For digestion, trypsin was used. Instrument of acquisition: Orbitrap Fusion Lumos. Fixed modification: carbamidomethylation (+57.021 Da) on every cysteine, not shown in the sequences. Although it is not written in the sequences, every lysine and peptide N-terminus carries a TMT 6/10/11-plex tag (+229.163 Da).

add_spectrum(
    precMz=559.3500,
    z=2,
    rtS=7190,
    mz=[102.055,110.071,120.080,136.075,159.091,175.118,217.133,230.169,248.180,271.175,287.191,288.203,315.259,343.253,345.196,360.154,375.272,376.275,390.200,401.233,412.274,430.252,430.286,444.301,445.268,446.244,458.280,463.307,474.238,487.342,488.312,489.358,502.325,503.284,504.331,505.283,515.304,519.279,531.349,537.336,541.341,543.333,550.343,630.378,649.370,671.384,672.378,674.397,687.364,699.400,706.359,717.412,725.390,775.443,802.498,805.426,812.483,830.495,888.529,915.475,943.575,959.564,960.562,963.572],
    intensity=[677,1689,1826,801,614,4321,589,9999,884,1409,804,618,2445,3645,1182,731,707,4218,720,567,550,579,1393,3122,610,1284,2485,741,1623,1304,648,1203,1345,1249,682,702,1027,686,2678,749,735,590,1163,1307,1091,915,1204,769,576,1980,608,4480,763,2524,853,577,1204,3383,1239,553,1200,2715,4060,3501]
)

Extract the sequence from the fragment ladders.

The precursor has m/z 559.3500 and charge 2+, which gives a neutral mass of 1116.685 Da.

y series, C-terminal residue first, counted from water plus a proton (19.018):
y1 175.118: +156.100 = R
y2 288.203: +113.085 = L/I
y4 488.312: +200.109 = tentatively L/I + S, or T + V, order unknown
y5 674.397: +186.085 = W
y6 775.443: +101.046 = T
From the final y ion to the whole peptide (MH+): 342.25 = L/I with the terminal +229.16

With a proton (1.007) as the starting point, the b ladder from the N-terminus reads:
b1 343.253: +342.246 = L/I with the terminal +229.16
b2 444.301: +101.048 = T
b3 630.378: +186.077 = W
b4 717.412: +87.034 = S
b5 830.495: +113.083 = L/I
b6 943.575: +113.080 = L/I
Delta (MH+ - H2O - last b): 156.11 = R

With a calculated mass of 1116.686 Da, ITWSIIR is the matched peptide. Telling L from I takes more than these masses.

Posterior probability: 98%
Marked peaks: immonium W 159.09, y(1) 175.12, cleaved tag 230.17, y(2)-NH3 271.18, y(2) 288.20, a(1) 315.26, b(1) 343.25, b(2) 444.30, y(4) 488.31, parent-H2O++ 550.34, b(3) 630.38, y(5) 674.40, b(4)-H2O 699.40, b(4) 717.41, y(6) 775.44, a(5) 802.50, b(5)-H2O 812.48, b(5) 830.50, b(6) 943.58